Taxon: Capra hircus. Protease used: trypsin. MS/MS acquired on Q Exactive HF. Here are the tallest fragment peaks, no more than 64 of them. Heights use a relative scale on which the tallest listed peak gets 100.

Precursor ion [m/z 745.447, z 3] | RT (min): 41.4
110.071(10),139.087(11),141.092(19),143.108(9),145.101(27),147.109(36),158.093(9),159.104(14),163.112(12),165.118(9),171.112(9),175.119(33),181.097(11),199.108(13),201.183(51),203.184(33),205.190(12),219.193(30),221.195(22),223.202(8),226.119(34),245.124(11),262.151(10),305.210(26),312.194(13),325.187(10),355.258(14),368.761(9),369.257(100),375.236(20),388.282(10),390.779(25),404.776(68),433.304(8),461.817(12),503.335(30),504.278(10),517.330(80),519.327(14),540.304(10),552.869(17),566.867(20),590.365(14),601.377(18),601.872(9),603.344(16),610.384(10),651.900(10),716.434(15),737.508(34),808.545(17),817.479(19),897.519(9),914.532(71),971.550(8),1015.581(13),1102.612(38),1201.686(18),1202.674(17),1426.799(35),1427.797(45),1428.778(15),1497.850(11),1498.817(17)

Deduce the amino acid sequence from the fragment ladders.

The precursor ion at m/z 745.447 carries charge 3+, so its neutral mass is 2233.319 Da.

y series, C-terminal residue first, counted from water plus a proton (19.018):
y1 175.119: +156.101 = R
y2 262.151: +87.032 = S
y3 375.236: +113.085 = L/I
y4 504.278: +129.042 = E
y5 603.344: +99.066 = V
y6 716.434: +113.090 = L/I
y7 817.479: +101.045 = T
y8 914.532: +97.053 = P
y9 1015.581: +101.049 = T
y10 1102.612: +87.031 = S
y11 1201.686: +99.074 = V
y13 1426.799: +225.113 = possibly P + Q (order not shown)
y14 1497.850: +71.051 = A
Gap between the last y ion and the whole peptide (MH+): 736.48 = K(+304.21) with the terminal +304.21

b series from the N-terminal end, starting value H+ (1.007):
b1 737.508: +736.501 = K(+304.21) with the terminal +304.21
b2 808.545: +71.037 = A

Putting the steps together: [iTRAQ8plex]-K[iTRAQ8plex]A[225.113]VSTPTLVELSR. This is not a full sequence. L = Leu or Ile.

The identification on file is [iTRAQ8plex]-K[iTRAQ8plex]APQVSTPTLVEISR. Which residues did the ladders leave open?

Gap 225.113 -> PQ (225.111)
Total: 2233.326 Da calculated, 2233.319 Da from the precursor.

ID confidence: confident, 99%
Labelled peaks: 369.26 (b1(2+)), 517.33 (b4(2+)), 914.53 (y8), 404.78 (b2(2+)), 1427.80 (y13 13C), 1102.61 (y10), 1426.80 (y13), 226.12 (int PQ), 737.51 (b1), 175.12 (y1), 375.24 (y3), 566.87 (b5(2+)), 817.48 (y7), 601.38 (b6-H2O(2+)), 1201.69 (y11), 808.55 (b2), 603.34 (y5), 716.43 (y6), 199.11 (int TP), 312.19 (int PTL), 1015.58 (y9), 181.10 (int TP-H2O), 245.12 (y2-NH3), 1497.85 (y14), 504.28 (y4), 651.90 (b7-H2O(2+)), 540.30 (int PTLVE), 325.19 (int PQV), 262.15 (y2), 610.38 (b6(2+)), 601.87 (b6-NH3(2+)), 171.11 (int TP-CO), 158.09 (y1-NH3), 897.52 (y8-NH3)